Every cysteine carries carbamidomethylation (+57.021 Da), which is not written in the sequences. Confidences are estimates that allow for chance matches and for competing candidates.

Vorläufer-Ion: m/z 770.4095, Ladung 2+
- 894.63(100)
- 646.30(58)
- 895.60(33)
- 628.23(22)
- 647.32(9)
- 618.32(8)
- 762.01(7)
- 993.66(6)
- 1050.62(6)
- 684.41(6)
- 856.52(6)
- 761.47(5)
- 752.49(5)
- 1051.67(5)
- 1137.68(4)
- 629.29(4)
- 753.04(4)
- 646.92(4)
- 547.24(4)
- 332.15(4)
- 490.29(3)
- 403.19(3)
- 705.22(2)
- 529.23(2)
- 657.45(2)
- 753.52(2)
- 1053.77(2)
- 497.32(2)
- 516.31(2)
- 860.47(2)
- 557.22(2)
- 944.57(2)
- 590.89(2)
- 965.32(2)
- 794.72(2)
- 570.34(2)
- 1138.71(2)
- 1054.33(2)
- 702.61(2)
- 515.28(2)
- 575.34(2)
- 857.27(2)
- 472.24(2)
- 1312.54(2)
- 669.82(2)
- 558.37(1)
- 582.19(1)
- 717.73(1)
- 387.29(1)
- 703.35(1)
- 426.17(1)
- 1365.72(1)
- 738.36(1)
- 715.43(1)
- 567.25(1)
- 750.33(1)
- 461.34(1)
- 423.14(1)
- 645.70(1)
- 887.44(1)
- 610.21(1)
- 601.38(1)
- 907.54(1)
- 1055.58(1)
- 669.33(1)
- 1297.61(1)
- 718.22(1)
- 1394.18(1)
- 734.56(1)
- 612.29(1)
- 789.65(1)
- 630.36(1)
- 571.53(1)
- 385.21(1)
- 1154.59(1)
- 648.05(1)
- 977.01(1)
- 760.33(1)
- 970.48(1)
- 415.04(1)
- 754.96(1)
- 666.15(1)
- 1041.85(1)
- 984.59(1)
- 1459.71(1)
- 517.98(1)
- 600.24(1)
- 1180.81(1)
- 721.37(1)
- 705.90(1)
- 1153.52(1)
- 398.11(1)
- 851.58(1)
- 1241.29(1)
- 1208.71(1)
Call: AMEASGVPLPAELVR
Posterior probability: 99%
PTMs: none
Monoisotopic mass: 1538.8127 Da
Mass error: -5.3 ppm
Share of listed intensity explained: 69%
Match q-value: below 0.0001
From protein: Uncharacterized protein (AB1Y20_014840, A0AB34JZN0)
Taxon: Prymnesium parvum
Neutral mass: 1538.804 Da
Annotation: 894.63 [y8], 646.30 [b7], 895.60 [y8 M+1], 628.23 [b7-H2O], 618.32 [a7], 993.66 [y9], 1050.62 [y10], 684.41 [y6], 856.52 [b9], 761.47 [parent-H2O^2], 1051.67 [y10 M+1], 1137.68 [y11], 547.24 [b6], 332.15 [b3], 490.29 [b5], 403.19 [b4], 529.23 [b6-H2O], 497.32 [y9^2], 1138.71 [y11 M+1]

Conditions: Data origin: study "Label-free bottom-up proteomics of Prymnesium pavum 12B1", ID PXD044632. The sample was taken from Prymnesium parvum. Recorded for this sample: strain: 12B1; material: lyophilized cell pellet; extract: tryptic peptides (urea/SDS lysate). Peptides were produced with trypsin as the protease. Instrument: Orbitrap Fusion, CID. Fragment masses are of low resolution, good to about 0.5 m/z.